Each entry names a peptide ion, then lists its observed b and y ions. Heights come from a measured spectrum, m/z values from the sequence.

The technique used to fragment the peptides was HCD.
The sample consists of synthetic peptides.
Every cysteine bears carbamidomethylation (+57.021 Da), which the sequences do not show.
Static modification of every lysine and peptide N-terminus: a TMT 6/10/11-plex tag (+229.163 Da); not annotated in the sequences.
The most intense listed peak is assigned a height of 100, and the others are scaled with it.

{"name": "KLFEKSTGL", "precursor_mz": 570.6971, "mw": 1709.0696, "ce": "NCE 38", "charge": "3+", "productMz": [132.10,189.12,290.17,294.22,350.76,424.29,488.82,587.43,667.44,734.46,863.50,976.62,1010.57,1123.66], "i": [12,23,11,100,94,76,80,32,25,62,53,18,46,45], "assignment": ["y1","y2","y3","b1^2","b2^2","b3^2","b4^2","b1","b5^2","y5","y6","b4","y7","y8"]}

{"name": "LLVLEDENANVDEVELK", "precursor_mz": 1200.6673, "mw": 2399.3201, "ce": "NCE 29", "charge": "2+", "productMz": [343.25,376.28,456.34,489.36,555.41,618.40,668.49,717.47,797.53,846.51,912.56,961.54,1041.60,1060.61,1155.65,1174.65,1226.68,1359.73,1439.79,1488.77,1554.82,1603.80,1732.84,1845.93], "i": [60,100,68,42,73,39,57,22,34,45,52,38,30,16,23,45,33,20,18,20,31,18,25,18], "assignment": ["b1","y1","b2","y2","b3","y3","b4","y4","b5","y5","b6","y6","b7","y7","b8","y8","b9","y10","b11","y11","b12","y12","y13","y14"]}

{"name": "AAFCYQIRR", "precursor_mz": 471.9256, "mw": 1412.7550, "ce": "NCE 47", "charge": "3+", "productMz": [175.12,222.66,301.21,331.22,368.22,372.24,444.30,448.23,519.31,521.77,557.28,679.34], "i": [62,1,47,3,2,100,2,1,34,2,2,8], "assignment": ["y1","y3^2","b1","y2","y5^2","b2","y3","y6^2","b3","y7^2","y8^2","b4"]}

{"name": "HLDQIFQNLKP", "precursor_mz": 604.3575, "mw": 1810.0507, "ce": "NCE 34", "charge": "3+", "productMz": [116.07,298.17,362.20,367.23,418.75,473.33,480.31,492.28,556.31,586.41,595.34,613.33,669.87,700.46,723.40,828.51,836.48,848.50,975.58,983.55,1111.61,1225.65], "i": [6,10,100,6,37,45,6,9,7,18,27,6,4,26,66,15,41,2,7,15,2,2], "assignment": ["y1","b3^2","b4^2","b1","b5^2","y2","b2","b6^2","b7^2","y3","b3","b8^2","b9^2","y4","b4","y5","b5","b10^2","y6","b6","b7","b8"]}

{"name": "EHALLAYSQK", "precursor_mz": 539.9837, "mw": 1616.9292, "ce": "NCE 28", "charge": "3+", "productMz": [248.64,252.67,284.16,296.19,340.70,359.21,376.28,377.72,397.24,413.24,432.76,469.78,496.27,504.33,514.29,557.81,567.31,591.37,621.84,680.39,754.43,793.48,825.47,864.51,938.55,1027.58], "i": [8,5,37,10,87,2,43,10,100,2,80,1,11,39,6,5,29,80,1,24,34,10,19,14,4,1], "assignment": ["b2^2","y2^2","b3^2","y3^2","b4^2","b1","y1","y4^2","b5^2","y5^2","b6^2","y6^2","b2","y2","b7^2","b8^2","b3","y3","b9^2","b4","y4","b5","y5","b6","y6","b7"]}

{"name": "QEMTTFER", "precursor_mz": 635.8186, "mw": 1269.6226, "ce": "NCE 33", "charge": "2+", "productMz": [175.12,304.16,358.23,451.23,487.27,552.28,618.31,653.33,719.36,784.37,820.41,913.41,967.48,1096.52], "i": [100,5,28,4,28,4,20,7,16,14,19,10,7,16], "assignment": ["y1","y2","b1","y3","b2","y4","b3","y5","b4","y6","b5","y7","b6","b7"]}

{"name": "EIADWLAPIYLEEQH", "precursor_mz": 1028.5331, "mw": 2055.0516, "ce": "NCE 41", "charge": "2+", "productMz": [156.08,284.14,359.21,413.18,472.30,542.22,543.33,655.30,658.36,844.44,957.52,1028.56,1125.61,1238.70], "i": [45,3,28,3,16,3,14,1,100,52,32,37,2,2], "assignment": ["y1","y2","b1","y3","b2","y4","b3","y5","b4","b5","b6","b7","b8","b9"]}

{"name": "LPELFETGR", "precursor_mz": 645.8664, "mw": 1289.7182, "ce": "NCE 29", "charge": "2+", "productMz": [175.12,333.19,343.25,474.74,569.35,609.30,682.43,722.38,829.50,851.43,948.48,958.54,1059.59,1116.61], "i": [6,23,76,3,9,2,8,12,6,2,100,19,4,4], "assignment": ["y1","y3","b1","y8^2","b3","y5","b4","y6","b5","y7","y8","b6","b7","b8"]}

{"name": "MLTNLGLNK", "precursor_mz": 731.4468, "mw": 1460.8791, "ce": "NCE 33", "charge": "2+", "productMz": [361.21,376.28,474.29,490.32,575.34,603.40,660.42,689.39,773.51,802.47,859.49,887.55,972.57,988.60,1086.62,1101.68], "i": [100,43,70,50,39,18,86,52,29,40,21,26,16,37,12,32], "assignment": ["b1","y1","b2","y2","b3","y3","y4","b4","y5","b5","b6","y6","b7","y7","b8","y8"]}

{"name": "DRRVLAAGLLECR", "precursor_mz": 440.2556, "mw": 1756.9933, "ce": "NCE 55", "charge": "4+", "productMz": [175.12,219.80,251.15,252.83,290.52,314.20,329.20,335.15,345.20,378.74,432.28,435.28,464.19,470.80,501.30,506.32,534.83,577.28,712.43,869.55], "i": [92,22,11,9,5,2,16,100,63,11,1,18,40,12,12,8,1,16,2,2], "assignment": ["y1","b3^3","b2^2","b4^3","b5^3","b6^3","b3^2","y2","b1","b4^2","b10^3","b5^2","y3","b6^2","b2","b7^2","b8^2","y4","b11^2","b5"]}